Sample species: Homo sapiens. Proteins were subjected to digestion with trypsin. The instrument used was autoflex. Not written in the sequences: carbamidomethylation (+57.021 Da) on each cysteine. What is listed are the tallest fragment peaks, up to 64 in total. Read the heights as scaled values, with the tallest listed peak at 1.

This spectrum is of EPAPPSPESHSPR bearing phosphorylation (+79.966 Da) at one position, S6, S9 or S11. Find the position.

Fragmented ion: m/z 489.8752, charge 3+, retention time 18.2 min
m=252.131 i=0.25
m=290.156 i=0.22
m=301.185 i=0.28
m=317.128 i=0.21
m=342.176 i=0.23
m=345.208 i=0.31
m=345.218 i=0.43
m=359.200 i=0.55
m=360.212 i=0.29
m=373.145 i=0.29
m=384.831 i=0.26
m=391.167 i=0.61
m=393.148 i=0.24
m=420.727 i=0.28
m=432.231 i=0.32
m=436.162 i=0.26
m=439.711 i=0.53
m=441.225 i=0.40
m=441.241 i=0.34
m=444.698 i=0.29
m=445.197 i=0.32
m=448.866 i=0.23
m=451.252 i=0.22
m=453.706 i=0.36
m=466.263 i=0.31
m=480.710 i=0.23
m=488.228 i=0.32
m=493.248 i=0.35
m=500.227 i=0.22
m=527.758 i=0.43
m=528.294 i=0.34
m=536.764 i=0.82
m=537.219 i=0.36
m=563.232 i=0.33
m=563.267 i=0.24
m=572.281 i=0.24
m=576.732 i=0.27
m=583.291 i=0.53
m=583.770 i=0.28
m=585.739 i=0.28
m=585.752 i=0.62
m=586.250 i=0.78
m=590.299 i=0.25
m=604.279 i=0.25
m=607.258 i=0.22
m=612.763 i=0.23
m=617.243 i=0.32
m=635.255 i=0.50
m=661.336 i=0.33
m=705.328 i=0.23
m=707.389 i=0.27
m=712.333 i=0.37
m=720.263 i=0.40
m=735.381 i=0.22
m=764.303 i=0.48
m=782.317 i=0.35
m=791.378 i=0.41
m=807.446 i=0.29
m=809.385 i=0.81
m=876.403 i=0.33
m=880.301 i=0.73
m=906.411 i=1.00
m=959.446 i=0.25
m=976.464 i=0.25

EPAPPS[Phospho]PESHSPR, with S6 as the site. y5 at 583.291, y6 at 712.333 and y7 at 809.385 can be explained by S6 but not by S9. The site that agrees with y3 at 359.200, y5 at 583.291 and y7 at 809.385 is S6 and not S11.

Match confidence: confident
Fragment matches: 342.18 [y3-NH3]; 359.20 [y3]; 439.71 [y8-H3PO4++]; 488.23 [y9-H3PO4++]; 536.76 [y10-H3PO4++]; 537.22 [y9++]; 572.28 [y11-H3PO4++]; 583.29 [y5]; 585.75 [y10++]; 586.25 [y10++ isotope]; 712.33 [y6]; 791.38 [y7-H2O]; 809.39 [y7]